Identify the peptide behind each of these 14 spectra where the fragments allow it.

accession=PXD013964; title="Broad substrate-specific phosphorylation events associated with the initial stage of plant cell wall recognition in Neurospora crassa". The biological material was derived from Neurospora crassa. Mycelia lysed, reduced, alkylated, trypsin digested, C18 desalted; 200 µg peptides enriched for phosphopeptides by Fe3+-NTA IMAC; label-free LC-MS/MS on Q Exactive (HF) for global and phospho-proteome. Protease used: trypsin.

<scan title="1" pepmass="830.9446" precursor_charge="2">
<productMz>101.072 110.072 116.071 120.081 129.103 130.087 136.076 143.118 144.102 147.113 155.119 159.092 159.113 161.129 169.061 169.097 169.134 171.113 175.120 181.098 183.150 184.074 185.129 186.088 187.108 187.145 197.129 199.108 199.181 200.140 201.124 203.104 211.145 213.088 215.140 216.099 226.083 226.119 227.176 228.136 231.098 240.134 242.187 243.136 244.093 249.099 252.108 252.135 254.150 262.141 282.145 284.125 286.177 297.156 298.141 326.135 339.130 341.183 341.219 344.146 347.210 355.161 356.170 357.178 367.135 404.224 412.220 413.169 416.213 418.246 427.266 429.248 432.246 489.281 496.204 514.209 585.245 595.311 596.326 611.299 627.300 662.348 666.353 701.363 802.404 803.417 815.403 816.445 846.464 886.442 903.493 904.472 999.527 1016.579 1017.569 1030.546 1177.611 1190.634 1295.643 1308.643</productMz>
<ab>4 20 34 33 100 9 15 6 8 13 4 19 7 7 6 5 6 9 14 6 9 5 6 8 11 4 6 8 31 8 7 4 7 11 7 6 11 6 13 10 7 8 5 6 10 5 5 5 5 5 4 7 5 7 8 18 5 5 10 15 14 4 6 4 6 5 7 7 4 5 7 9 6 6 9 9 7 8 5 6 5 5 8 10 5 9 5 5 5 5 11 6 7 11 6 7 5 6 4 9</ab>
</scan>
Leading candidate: no peptide assigned

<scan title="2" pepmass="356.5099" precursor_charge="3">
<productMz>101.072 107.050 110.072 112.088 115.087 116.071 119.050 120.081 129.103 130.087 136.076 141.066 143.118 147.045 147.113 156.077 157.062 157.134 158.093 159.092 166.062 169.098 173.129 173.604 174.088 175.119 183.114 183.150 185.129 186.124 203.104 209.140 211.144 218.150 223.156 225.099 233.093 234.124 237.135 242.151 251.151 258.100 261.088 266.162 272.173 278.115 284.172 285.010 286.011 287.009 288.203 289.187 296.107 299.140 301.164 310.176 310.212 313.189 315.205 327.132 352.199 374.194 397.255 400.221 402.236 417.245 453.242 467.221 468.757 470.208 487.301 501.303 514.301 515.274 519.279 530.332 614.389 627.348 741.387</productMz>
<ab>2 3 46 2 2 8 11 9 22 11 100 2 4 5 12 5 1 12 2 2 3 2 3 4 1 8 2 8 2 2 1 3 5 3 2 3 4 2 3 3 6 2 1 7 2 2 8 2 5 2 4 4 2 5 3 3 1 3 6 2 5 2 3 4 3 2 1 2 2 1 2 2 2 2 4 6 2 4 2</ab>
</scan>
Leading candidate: YYNSE(me)IHK
Est. probability: 0.60
Other possibilities: none in contention
Peak annotations: Imm-H (110.072), y1-H2O (129.103), y1-NH3 (130.087), Imm-Y (136.076), y1 (147.113), int(IH-CO) (223.156), int(IH) (251.151), y2-H2O (266.162), int(YN) (278.115), y2 (284.172), a2 (299.140), b2 (327.132), y3 (397.255), y5 (627.348), y6 (741.387)

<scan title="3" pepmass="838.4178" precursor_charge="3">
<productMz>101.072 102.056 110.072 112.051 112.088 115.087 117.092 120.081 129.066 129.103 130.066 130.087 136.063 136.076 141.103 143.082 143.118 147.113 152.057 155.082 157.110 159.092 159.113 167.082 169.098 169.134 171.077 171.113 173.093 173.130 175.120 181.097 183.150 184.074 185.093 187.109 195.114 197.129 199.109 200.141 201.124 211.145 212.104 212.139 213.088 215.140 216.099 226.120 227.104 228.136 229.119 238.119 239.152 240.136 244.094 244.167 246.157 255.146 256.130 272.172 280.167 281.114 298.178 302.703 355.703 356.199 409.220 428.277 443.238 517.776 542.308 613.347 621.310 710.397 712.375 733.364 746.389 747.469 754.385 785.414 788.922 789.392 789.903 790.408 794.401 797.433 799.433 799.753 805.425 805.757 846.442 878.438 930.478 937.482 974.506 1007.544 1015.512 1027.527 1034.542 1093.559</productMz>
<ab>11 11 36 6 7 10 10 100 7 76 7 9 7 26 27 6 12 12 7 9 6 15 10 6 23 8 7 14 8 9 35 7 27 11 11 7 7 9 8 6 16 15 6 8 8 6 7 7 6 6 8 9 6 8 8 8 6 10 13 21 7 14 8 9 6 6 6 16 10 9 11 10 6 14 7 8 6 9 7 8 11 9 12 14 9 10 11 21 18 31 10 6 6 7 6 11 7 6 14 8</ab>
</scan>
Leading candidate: KTNGPGS(ph)VISSYTATTARPDRPR with an M+1 precursor
Est. probability: 0.50
Other possibilities: KT(ph)NGPGSVISSYTATTARPDRPR with an M+1 precursor, 0.35
Peak annotations (best match): Imm-R-NH3 (112.088), Imm-Y (136.076), y1-H2O (157.110), y1 (175.120), b2-H2O (212.139), y2-NH3 (255.146), y2 (272.172), y3 (428.277), y13 2+ (746.389), y14 2+ (789.903), y14 2+ isotope (790.408), prec-H3PO4 3+ (805.425), prec-H3PO4 3+ isotope (805.757), y15 2+ (846.442), y17-H3PO4 2+ (930.478), y19-H3PO4 2+ (1007.544)

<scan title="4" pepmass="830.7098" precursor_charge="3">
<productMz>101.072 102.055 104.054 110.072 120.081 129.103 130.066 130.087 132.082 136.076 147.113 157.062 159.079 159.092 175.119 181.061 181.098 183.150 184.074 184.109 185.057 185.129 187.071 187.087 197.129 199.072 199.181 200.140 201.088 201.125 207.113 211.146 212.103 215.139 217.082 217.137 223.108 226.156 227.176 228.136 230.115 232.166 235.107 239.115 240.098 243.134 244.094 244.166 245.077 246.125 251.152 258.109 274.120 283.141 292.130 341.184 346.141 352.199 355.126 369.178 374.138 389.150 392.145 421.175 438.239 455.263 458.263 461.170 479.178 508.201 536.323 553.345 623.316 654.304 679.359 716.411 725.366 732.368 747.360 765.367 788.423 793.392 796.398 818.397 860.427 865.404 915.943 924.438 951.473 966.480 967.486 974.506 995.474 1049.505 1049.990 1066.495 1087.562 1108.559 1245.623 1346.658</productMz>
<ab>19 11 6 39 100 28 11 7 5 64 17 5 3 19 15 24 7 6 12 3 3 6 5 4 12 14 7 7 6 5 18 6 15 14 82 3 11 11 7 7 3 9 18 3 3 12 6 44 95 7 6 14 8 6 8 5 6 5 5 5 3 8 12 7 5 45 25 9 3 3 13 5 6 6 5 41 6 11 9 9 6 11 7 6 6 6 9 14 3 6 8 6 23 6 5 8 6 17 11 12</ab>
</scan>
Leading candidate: DEFSYQEMITHLAMNSHPNPK with an M+1 precursor
Est. probability: 0.65
Other possibilities: DEFSYQ(deam)EMITHLAMNSHPNPK, 0.20
Peak annotations (best match): Imm-Q (101.072), Imm-E (102.055), Imm-M (104.054), Imm-H (110.072), Imm-F (120.081), y1-H2O (129.103), y1-NH3 (130.087), Imm-Y (136.076), y1 (147.113), int(PN-CO) (184.109), int(LA) (185.129), int(IT-H2O) (197.129), int(FS-CO) (207.113), int(PN) (212.103), int(IT) (215.139), a2 (217.082), y2-H2O (226.156), y4 2+ (228.136), int(QE-CO) (230.115), int(FS) (235.107), int(TH) (239.115), int(QE-H2O) (240.098), y2 (244.166), b2 (245.077), int(HL) (251.152), int(QE) (258.109), int(YQ) (292.130), y3-NH3 (341.184), int(ITH) (352.199), b3-H2O (374.138), int(QEM) (389.150), b3 (392.145), int(YQE) (421.175), y4-NH3 (438.239), y4 (455.263), b4-H2O (461.170), b4 (479.178), int(SYQE) (508.201), y11 2+ (623.316), y6 (679.359), y7 (793.392), y15 2+ (860.427), y16-NH3 2+ (915.943), y8 (924.438), y9 (995.474), y18 2+ (1049.505), y10 (1108.559), y11 (1245.623), y12 (1346.658)

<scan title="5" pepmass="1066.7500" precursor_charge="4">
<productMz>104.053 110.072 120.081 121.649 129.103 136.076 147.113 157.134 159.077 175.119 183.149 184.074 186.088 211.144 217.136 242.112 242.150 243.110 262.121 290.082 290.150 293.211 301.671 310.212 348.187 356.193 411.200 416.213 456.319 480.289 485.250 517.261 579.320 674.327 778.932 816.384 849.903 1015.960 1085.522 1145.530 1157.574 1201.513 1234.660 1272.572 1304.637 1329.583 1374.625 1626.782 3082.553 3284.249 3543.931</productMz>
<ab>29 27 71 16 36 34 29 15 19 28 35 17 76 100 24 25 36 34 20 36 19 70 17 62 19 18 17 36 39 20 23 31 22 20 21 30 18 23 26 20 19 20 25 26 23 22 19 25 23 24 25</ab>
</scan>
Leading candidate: ASTPLVSAFC(cam)EMLQALAANEEC(cam)ATAAHNFLLDETTHSGGK with an M+1 precursor
Est. probability: 0.45
Other possibilities: ASTPLVSAFC(cam)EMLQALAANEEC(cam)ATAAHN(deam)FLLDETTHSGGK, 0.15
Peak annotations (best match): Imm-M (104.053), Imm-H (110.072), Imm-F (120.081), y1-H2O (129.103), y1 (147.113), b2 (159.077), b3-H2O (242.112), int(PLV) (310.212), y4 (348.187), y5 (485.250), y8 (816.384), b11-H2O (1145.530), y11 (1157.574), y24 2+ (1272.572), y12 (1304.637), y15 (1626.782)

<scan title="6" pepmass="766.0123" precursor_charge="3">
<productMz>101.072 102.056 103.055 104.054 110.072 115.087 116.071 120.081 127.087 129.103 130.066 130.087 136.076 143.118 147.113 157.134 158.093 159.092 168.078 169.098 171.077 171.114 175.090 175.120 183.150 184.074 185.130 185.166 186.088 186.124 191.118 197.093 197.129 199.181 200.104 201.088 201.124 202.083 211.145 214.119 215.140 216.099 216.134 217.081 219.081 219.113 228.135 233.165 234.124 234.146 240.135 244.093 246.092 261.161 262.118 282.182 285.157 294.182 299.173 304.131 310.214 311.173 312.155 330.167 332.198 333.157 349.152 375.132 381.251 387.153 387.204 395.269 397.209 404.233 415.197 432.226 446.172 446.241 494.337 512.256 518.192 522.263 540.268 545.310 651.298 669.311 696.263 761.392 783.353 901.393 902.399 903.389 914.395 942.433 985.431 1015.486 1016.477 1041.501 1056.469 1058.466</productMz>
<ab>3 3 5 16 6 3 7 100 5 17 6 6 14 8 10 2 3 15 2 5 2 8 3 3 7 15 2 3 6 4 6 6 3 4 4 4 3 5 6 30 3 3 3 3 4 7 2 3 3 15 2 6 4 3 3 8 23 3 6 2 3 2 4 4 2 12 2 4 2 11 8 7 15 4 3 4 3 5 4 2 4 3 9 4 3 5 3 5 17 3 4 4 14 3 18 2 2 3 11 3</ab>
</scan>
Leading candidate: VNAFLTDMSNFAAMNEE(me)YSK
Est. probability: 0.90
Other possibilities: none in contention
Bond coverage: 14 of 19
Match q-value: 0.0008
Peak annotations: Imm-E (102.056), Imm-M (104.054), Imm-F (120.081), y1-H2O (129.103), y1-NH3 (130.087), Imm-Y (136.076), y1 (147.113), int(NA-CO) (158.093), int(SN-H2O) (184.074), int(NA) (186.088), a2 (186.124), int(AF-CO) (191.118), b2-NH3 (197.093), int(LT-H2O) (197.129), int(SN) (202.083), b2 (214.119), int(LT) (215.140), int(NE-CO) (216.099), y2-H2O (216.134), int(TD) (217.081), int(MS) (219.081), int(AF) (219.113), int(FL-CO) (233.165), int(NF-CO) (234.124), y2 (234.146), int(NE) (244.093), int(MN) (246.092), int(FL) (261.161), int(NF) (262.118), b3 (285.157), int(LTD-H2O) (312.155), int(LTD) (330.167), int(AFL) (332.198), int(NAF) (333.157), int(SNF) (349.152), int(MNE) (375.132), int(NEE(me)) (387.153), y3 (397.209), a4 (404.233), b4-NH3 (415.197), b4 (432.226), int(AMNE) (446.172), int(NAFL) (446.241), int(MNEE(me)) (518.192), y4-H2O (522.263), y4 (540.268), b5 (545.310), y5-H2O (651.298), y5 (669.311), b7 (761.392), y6 (783.353), y7 (914.395), y8 (985.431), y9 (1056.469)

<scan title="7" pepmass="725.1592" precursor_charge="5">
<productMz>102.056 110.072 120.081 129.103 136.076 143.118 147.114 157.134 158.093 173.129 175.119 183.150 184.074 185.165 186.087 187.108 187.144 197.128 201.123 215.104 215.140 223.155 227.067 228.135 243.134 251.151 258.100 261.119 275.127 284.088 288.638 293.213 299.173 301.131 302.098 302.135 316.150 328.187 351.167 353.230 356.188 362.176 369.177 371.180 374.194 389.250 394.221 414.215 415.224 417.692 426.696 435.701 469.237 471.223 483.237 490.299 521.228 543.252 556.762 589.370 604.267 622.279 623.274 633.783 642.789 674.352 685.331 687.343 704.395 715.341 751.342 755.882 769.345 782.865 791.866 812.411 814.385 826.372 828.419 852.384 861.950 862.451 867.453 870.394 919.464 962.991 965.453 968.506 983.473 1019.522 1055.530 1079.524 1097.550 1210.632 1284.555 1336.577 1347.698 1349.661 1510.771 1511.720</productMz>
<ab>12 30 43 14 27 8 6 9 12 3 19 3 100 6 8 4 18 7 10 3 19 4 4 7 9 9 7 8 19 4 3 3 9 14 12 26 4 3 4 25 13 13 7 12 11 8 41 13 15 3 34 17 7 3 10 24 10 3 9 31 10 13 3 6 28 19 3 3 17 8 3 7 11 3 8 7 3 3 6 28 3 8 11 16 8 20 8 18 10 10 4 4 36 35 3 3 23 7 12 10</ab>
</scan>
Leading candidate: HHVM(ox)TFTIEDGLNALSDVIYHLETYDVTTIR with an M+2 precursor
Est. probability: 0.98
Other possibilities: none in contention
Bond coverage: 26 of 30
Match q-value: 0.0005
Peak annotations: Imm-E (102.056), Imm-H (110.072), Imm-F (120.081), Imm-Y (136.076), y1-NH3 (158.093), int(LS-CO) (173.129), y1 (175.119), int(NA) (186.087), int(DV-CO) (187.108), int(TI-CO) (187.144), int(TI-H2O) (197.128), int(LS) (201.123), int(DV) (215.104), int(TI) (215.140), int(HL-CO) (223.155), int(LN) (228.135), int(IE) (243.134), int(HL) (251.151), b4 2+ (261.119), b2 (275.127), int(EDG-H2O) (284.088), int(LNA) (299.173), int(YH) (301.131), int(EDG) (302.098), int(SDV) (302.135), int(LSD) (316.150), int(DVI) (328.187), b3-H2O (356.188), b3 (374.194), y3 (389.250), int(IYH) (414.215), b7-H2O 2+ (426.696), b7 2+ (435.701), b8-H2O 2+ (483.237), y4 (490.299), b4 (521.228), b9 2+ (556.762), y5 (589.370), b5-H2O (604.267), b5 (622.279), b11-H2O 2+ (633.783), b11 2+ (642.789), y11 2+ (674.352), y6 (704.395), b6-H2O (751.342), y12 2+ (755.882), b6 (769.345), b14-H2O 2+ (782.865), b14 2+ (791.866), y13 2+ (812.411), b7-H2O (852.384), y14 2+ (861.950), y14 2+ isotope (862.451), y7 (867.453), b7 (870.394), y15 2+ (919.464), y16 2+ (962.991), b8-H2O (965.453), y8 (968.506), b8 (983.473), y17 2+ (1019.522), b19 2+ (1055.530), y9-H2O (1079.524), y9 (1097.550), y10 (1210.632), b11 (1284.555), y11 (1347.698), y12 (1510.771), b13 (1511.720)

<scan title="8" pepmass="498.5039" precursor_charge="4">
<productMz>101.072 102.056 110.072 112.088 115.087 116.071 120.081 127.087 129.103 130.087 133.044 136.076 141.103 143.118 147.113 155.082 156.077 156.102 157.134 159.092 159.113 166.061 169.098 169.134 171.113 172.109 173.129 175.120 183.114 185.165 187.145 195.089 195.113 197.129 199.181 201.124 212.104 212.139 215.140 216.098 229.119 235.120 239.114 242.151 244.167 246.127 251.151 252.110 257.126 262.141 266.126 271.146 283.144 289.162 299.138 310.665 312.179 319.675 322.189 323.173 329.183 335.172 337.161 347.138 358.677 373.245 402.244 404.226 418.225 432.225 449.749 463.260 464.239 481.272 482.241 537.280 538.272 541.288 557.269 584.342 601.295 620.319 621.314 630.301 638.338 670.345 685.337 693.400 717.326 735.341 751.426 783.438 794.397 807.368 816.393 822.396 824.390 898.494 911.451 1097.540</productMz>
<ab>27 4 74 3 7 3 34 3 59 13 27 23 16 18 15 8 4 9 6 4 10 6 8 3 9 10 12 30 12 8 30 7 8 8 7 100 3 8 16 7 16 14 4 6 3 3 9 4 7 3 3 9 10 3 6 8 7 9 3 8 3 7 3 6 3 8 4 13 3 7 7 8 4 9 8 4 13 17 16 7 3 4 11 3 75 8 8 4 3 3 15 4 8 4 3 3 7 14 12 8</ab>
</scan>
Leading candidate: DLQAAGHTVSVC(cam)LPHTQR with an M+1 precursor
Est. probability: 0.90
Other possibilities: none in contention
Bond coverage: 8 of 17
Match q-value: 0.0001
Peak annotations: Imm-Q (101.072), Imm-H (110.072), Imm-R-NH3 (112.088), Imm-C(cam) (133.044), y1 (175.120), a2 (201.124), b2 (229.119), y4-H2O 2+ (262.141), int(AGH) (266.126), y4 2+ (271.146), y5-H2O 2+ (310.665), y5 2+ (319.675), a3 (329.183), int(AAGH) (337.161), int(SVC(cam)) (347.138), y3 (404.226), b6-H2O (538.272), y4 (541.288), y5-H2O (620.319), y5-NH3 (621.314), y5 (638.338), y6 (751.426), y7 (911.451), y9 (1097.540)

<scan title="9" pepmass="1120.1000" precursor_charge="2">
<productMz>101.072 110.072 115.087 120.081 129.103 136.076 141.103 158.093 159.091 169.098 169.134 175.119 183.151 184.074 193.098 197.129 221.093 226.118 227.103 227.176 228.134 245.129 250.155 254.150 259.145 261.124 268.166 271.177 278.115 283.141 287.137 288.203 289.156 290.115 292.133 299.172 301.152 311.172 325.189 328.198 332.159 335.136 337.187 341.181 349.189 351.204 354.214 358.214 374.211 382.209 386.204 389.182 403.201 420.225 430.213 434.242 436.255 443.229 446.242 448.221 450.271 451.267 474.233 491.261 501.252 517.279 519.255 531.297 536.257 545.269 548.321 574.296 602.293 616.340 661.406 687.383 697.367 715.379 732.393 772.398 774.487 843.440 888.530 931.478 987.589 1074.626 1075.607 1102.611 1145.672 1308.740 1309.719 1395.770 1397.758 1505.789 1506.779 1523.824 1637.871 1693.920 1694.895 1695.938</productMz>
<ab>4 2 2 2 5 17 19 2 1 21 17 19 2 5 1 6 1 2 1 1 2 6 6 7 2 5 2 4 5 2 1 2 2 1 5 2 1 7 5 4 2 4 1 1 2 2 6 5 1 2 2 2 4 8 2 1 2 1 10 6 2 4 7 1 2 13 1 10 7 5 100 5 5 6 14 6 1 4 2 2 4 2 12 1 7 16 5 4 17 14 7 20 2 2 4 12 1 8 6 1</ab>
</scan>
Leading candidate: APVGGYGLQSYASVNLIPYIR with an M+1 precursor
Est. probability: 0.99
Other possibilities: none in contention
Bond coverage: 19 of 20
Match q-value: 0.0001
Peak annotations: Imm-Q (101.072), Imm-Y (136.076), a2 (141.103), y1-NH3 (158.093), b2 (169.098), int(PV-CO) (169.134), y1 (175.119), int(GY-CO) (193.098), int(PV) (197.129), int(GY) (221.093), int(LI) (227.176), int(NL) (228.134), b3-H2O (250.155), int(PVG) (254.150), int(PY) (261.124), b3 (268.166), y2-NH3 (271.177), int(GGY) (278.115), int(SVN-H2O) (283.141), y2 (288.203), int(GLQ) (299.172), int(SVN) (301.152), int(PVGG) (311.172), b4 (325.189), int(GGYG) (335.136), a5 (354.214), int(IPY) (374.211), b5 (382.209), int(GLQS) (386.204), y3-NH3 (434.242), y3 (451.267), int(PVGGY) (474.233), a6 (517.279), y4-NH3 (531.297), b6 (545.269), y4 (548.321), a7 (574.296), b7 (602.293), y5 (661.406), a8 (687.383), b8-H2O (697.367), b8 (715.379), y6 (774.487), b9 (843.440), y7 (888.530), y8 (987.589), y9 (1074.626), y10 (1145.672), y11 (1308.740), y12 (1395.770), y13-NH3 (1506.779), y13 (1523.824), y15 (1693.920)

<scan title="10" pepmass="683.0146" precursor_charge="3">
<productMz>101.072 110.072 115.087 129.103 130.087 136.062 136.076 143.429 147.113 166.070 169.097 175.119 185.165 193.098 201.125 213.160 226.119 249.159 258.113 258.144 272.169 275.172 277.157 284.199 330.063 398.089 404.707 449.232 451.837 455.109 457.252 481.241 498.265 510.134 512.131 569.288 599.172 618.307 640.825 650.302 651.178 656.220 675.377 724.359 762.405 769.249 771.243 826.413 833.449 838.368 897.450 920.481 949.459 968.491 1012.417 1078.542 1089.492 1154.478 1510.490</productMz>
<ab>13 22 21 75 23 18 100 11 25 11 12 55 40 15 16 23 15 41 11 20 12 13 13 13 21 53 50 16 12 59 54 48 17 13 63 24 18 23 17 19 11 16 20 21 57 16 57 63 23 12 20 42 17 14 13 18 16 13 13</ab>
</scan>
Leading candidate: RSNVPAGSGAASASASTSLAQR with an M+1 precursor
Est. probability: 0.90
Other possibilities: none in contention
Bond coverage: 9 of 21
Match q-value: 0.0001
Peak annotations: Imm-Q (101.072), y1 (175.119), int(PAG) (226.119), b9-H2O 2+ (404.707), b10 2+ (449.232), b4 (457.252), y6 (675.377), y7 (762.405), b9 (826.413), y8 (833.449), b10 (897.450), y9 (920.481), b11 (968.491), y11 (1078.542)

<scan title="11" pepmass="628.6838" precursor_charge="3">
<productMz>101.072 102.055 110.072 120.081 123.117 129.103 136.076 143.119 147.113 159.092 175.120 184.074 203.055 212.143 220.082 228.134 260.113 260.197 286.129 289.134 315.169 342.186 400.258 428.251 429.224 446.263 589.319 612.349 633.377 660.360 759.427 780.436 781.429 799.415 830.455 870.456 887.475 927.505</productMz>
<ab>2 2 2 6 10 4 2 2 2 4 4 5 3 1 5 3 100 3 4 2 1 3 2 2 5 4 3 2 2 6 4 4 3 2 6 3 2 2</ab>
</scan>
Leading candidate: IGSGLIEEVVQVAE(me)GELK
Est. probability: 0.85
Other possibilities: IGSGLIEEVVQVAEGE(me)LK, 0.05
Bond coverage: 10 of 17
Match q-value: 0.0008
Peak annotations (best match): Imm-Q (101.072), Imm-E (102.055), y1-H2O (129.103), a2 (143.119), y1 (147.113), y2 (260.197), b4 (315.169), a5 (400.258), b5 (428.251), y4 (446.263), y5 (589.319), y6 (660.360), y7 (759.427), b8 (799.415), y8-NH3 (870.456), y8 (887.475)

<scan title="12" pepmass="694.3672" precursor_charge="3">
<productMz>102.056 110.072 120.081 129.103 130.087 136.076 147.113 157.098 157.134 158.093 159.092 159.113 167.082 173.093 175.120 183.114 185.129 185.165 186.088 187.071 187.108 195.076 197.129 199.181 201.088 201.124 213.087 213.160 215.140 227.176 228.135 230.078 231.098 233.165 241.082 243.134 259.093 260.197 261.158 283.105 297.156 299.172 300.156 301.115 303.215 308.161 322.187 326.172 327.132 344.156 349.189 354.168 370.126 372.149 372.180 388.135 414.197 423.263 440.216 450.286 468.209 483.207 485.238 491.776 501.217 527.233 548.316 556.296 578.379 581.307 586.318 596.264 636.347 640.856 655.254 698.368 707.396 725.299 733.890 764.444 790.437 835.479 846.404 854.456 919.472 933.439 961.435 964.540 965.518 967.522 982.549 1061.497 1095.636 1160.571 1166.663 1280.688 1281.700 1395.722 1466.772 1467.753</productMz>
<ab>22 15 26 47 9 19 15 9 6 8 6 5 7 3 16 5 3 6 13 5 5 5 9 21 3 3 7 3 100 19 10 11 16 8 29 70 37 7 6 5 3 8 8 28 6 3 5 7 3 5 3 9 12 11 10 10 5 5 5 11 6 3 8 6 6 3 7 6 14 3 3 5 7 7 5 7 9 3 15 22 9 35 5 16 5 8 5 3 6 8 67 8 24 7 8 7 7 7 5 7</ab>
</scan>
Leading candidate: IEEELADNAIFAGEKFRK with an M+1 precursor
Est. probability: 0.99
Other possibilities: none in contention
Bond coverage: 15 of 17
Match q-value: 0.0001
Peak annotations: Imm-E (102.056), Imm-F (120.081), y1-H2O (129.103), y1-NH3 (130.087), y1 (147.113), int(LA-CO) (157.134), int(NA-CO) (158.093), int(LA) (185.129), int(NA) (186.088), int(AD) (187.071), a2 (215.140), int(DN) (230.078), int(EE-CO) (231.098), int(IF-CO) (233.165), int(EE-H2O) (241.082), b2 (243.134), int(EE) (259.093), int(IF) (261.158), int(NAI) (299.172), int(LAD) (300.156), int(ADN) (301.115), y2 (303.215), b3-H2O (354.168), int(EEE-H2O) (370.126), int(ADNA) (372.149), b3 (372.180), int(EEE) (388.135), int(LADN) (414.197), y3 (450.286), b4-H2O (483.207), y8 2+ (491.776), b4 (501.217), y9 2+ (548.316), y4 (578.379), y11 2+ (640.856), y12 2+ (698.368), y13 2+ (733.890), y6 (764.444), y14 2+ (790.437), y7 (835.479), y16 2+ (919.472), y8-H2O (964.540), y8-NH3 (965.518), y8 (982.549), y9 (1095.636), y10 (1166.663), y11 (1280.688), y11 isotope (1281.700), y12 (1395.722), y13 (1466.772)

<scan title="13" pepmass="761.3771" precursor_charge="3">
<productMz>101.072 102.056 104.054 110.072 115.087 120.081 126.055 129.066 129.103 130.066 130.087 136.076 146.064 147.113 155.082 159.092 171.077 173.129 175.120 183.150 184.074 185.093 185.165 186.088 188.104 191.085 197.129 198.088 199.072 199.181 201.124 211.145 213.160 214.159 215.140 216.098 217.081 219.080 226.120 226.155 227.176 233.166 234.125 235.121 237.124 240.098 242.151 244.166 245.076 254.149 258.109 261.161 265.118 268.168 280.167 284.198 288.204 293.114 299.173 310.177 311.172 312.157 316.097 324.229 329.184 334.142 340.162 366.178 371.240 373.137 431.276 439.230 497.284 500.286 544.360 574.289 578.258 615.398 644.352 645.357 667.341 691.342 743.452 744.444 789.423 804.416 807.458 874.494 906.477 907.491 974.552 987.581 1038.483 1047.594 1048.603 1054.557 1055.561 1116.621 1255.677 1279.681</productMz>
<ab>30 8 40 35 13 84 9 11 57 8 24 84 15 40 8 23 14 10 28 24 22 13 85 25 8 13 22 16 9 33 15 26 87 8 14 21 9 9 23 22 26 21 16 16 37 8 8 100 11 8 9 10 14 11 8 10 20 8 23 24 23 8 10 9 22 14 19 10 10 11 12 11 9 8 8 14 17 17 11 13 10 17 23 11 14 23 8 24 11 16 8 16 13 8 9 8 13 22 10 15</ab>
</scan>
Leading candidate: MSDEQIGQLYELMQAIQKR with an M+1 precursor
Est. probability: 0.50
Other possibilities: MSDEQ(deam)IGQLYELMQAIQKR, 0.45
Peak annotations (best match): Imm-Q (101.072), Imm-E (102.056), Imm-M (104.054), Imm-Y (136.076), y1 (175.120), a2 (191.085), b2 (219.080), b3-H2O (316.097), y3 (431.276), y4 (544.360), y5 (615.398), y6 (743.452), y13 2+ (789.423), y7 (874.494), y8 (987.581), y9 (1116.621), y10 (1279.681)

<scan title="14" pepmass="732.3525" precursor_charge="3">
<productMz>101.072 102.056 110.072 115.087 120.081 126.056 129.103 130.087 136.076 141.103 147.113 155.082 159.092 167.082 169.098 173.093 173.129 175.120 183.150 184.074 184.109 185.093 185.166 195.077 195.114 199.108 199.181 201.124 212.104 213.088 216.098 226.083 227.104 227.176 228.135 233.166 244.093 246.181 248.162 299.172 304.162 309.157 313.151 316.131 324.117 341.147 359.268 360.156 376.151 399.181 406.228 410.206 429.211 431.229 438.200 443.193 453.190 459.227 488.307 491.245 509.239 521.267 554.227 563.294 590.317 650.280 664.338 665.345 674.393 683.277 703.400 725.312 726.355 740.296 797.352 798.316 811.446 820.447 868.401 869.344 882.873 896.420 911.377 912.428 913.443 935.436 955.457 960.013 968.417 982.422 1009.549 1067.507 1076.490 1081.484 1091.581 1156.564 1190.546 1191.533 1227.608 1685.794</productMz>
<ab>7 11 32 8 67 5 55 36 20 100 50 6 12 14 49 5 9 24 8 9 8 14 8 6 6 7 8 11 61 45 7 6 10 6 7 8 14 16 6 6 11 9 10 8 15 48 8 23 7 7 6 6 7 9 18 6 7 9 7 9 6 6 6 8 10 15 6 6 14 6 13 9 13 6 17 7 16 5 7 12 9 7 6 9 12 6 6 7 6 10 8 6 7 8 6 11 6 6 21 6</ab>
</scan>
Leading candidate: APPNEPDFVADTEHWEIVK with an M+1 precursor
Est. probability: 0.98
Other possibilities: none in contention
Bond coverage: 11 of 18
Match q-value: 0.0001
Peak annotations: Imm-E (102.056), Imm-H (110.072), Imm-F (120.081), y1-H2O (129.103), y1-NH3 (130.087), a2 (141.103), y1 (147.113), Imm-W (159.092), b2 (169.098), y2 (246.181), int(PPN) (309.157), int(PNE) (341.147), y3 (359.268), int(PDF) (360.156), y6 2+ (406.228), int(WEI) (429.211), int(PPNE) (438.200), int(EHW) (453.190), int(PDFV) (459.227), y4 (488.307), b5 (509.239), y8 2+ (521.267), int(PPNEPD) (650.280), y5 (674.393), prec-NH3 3+ (726.355), y6 (811.446), y9 (1156.564), y10 (1227.608), y14 (1685.794)